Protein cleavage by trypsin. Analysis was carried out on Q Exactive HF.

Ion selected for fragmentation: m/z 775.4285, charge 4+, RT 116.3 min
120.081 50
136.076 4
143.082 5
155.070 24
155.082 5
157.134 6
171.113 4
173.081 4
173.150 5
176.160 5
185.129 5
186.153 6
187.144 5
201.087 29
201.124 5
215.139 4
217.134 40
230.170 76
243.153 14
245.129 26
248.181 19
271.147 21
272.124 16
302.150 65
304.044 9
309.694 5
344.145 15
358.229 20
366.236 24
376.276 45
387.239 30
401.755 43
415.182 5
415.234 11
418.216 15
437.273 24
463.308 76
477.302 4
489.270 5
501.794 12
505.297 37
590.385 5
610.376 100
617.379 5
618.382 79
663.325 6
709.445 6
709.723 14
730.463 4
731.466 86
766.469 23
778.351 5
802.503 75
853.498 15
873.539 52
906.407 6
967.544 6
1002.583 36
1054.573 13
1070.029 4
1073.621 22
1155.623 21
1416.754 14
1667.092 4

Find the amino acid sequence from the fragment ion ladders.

The uncharged mass of the precursor at m/z 775.4285 (4+) is 3097.685 Da.

y ions: C-terminus first, starting mass water plus a proton (19.018):
y1 376.276: +357.258 = K(+229.16)
y2 463.308: +87.032 = S
y3 610.376: +147.068 = F
y4 709.445: +99.069 = V
y5 766.469: +57.024 = G
y6 853.498: +87.029 = S
y7 967.544: +114.046 = N
y8 1054.573: +87.029 = S
y9 1155.623: +101.050 = T
The whole peptide (MH+) lies 1943.07 above the last y ion, matching a gap that this step does not resolve

The b series is read from the N-terminus and starts from a proton (1.007):
b1 358.229: +357.222 = Q with the terminal +229.16
b2 505.297: +147.068 = F
b3 618.382: +113.085 = L/I
b4 731.466: +113.084 = L/I
b5 802.503: +71.037 = A
b6 873.539: +71.036 = A
b7 1002.583: +129.044 = E
b8 1073.621: +71.038 = A
b? 1416.754: +343.133 = a gap that this step does not resolve

From b 1416.754, y 1155.623 and the neutral mass: 527.32 = a gap that this step does not resolve

Combined: [TMT6plex]-QFLLAAEA[gap 343.133][gap 527.32]TSNSGVFSK[TMT6plex]. These steps give only the mass of each gap. I and L are not distinguished.

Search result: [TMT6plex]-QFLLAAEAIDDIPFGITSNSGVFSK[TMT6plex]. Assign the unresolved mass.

The gap of 343.133 is IDD, calculated 343.138.
The gap of 527.32 is IPFGI, calculated 527.311.
The whole peptide comes to 3097.674 Da, against 3097.685 measured.

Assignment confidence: near certain, 99%
Assigned peaks:
* 376.276 = y1
* 463.308 = y2
* 610.376 = y3
* 709.445 = y4
* 766.469 = y5
* 853.498 = y6
* 967.544 = y7
* 1054.573 = y8
* 1155.623 = y9
* 358.229 = b1
* 505.297 = b2
* 618.382 = b3
* 731.466 = b4
* 802.503 = b5
* 873.539 = b6
* 1002.583 = b7
* 1073.621 = b8
* 1416.754 = b11
* 477.302 = a2
* 590.385 = a3
* 143.082 = internal AA
* 157.134 = internal LA-CO
* 171.113 = internal GI
* 185.129 = internal LA
* 187.144 = internal IT-CO
* 201.087 = internal AE
* 215.139 = internal IT
* 217.134 = internal PF-CO
* 245.129 = internal PF
* 272.124 = internal AAE
* 302.150 = internal PFG
* 344.145 = internal IDD
* 415.182 = internal AIDD
* 415.234 = internal IPFG
* 120.081 = imm(F)
* 230.170 = cleaved tag